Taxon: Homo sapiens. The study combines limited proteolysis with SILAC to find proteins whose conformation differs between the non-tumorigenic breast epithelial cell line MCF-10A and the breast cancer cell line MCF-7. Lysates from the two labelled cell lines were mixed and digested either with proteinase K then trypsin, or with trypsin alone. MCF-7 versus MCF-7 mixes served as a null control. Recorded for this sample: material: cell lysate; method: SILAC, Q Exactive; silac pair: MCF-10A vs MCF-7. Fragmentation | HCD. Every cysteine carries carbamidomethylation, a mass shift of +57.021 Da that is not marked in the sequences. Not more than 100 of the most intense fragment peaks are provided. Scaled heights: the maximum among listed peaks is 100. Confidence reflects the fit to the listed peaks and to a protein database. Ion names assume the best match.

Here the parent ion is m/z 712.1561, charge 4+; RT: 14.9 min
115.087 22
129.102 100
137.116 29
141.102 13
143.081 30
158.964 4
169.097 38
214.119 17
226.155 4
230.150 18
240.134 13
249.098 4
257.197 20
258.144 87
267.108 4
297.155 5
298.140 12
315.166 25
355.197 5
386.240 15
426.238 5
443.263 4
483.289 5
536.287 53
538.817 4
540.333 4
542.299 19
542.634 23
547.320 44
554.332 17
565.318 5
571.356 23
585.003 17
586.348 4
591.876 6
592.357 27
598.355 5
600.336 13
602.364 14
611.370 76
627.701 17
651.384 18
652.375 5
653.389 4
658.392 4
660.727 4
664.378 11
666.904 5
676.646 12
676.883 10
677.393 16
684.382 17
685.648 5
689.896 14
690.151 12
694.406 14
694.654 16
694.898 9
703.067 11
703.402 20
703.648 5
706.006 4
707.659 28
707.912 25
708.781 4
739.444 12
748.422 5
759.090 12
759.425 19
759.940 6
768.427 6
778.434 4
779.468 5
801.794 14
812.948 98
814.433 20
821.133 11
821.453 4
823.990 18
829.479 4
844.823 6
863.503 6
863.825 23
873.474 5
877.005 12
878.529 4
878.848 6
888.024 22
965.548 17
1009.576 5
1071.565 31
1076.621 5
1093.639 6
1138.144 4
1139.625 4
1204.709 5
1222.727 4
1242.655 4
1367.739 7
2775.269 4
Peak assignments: y3 = 258.144, y4 = 386.240, y8 = 873.474, y10 = 1071.565, y10^2+ = 536.287, y11^2+ = 600.336, y12^2+ = 664.378, y15^2+ = 812.948, y15^3+ = 542.299, y16^2+ = 877.005, y16^3+ = 585.003, y17^3+ = 627.701, y19^3+ = 703.067, y21^2+ = 1138.144, y21^3+ = 759.090, y22^3+ = 801.794, y25^4+ = 676.646, b2 = 143.081, b3 = 214.119, b4 = 315.166, b5 = 443.263, b6 = 571.356, b8 = 739.444, b10 = 965.548, b11 = 1093.639, b11^2+ = 547.320, b12^2+ = 611.370, b15^2+ = 759.940, b16^2+ = 823.990, b17^2+ = 888.024, b17^3+ = 592.357, b19^3+ = 658.392, b24^3+ = 863.503, y3-H2O = 240.134, b4-H2O = 297.155, b5-NH3 = 426.238, b6-NH3 = 554.332, b7-NH3 = 651.384, b11-NH3 = 1076.621, b11-NH3^2+ = 538.817, b12-NH3 = 1204.709, b12-H2O^2+ = 602.364, a2 = 115.087, prec-H2O^4+ = 707.659, prec-NH3^4+ = 707.912, internal-PA-CO = 141.102, internal-PA = 169.097, internal-KP = 226.155, internal-TK = 230.150, internal-KK = 257.197, internal-APE = 298.140, internal-PEK = 355.197, internal-PEKK = 483.289, y15^3+ M+1 = 542.634, y19^3+ M+1 = 703.402, y21^3+ M+1 = 759.425
Interpretation: AAATKKPAPEKKPAEKKPTTEEKKPAA - 99%
Modifications: none
Share of listed intensity explained: 72%
Backbone bonds with an ion: 15 of 26
Residues the ladder does not order: P7-A8, P9-E10, P13-E15, P18-T19, T20-K23, P25-A27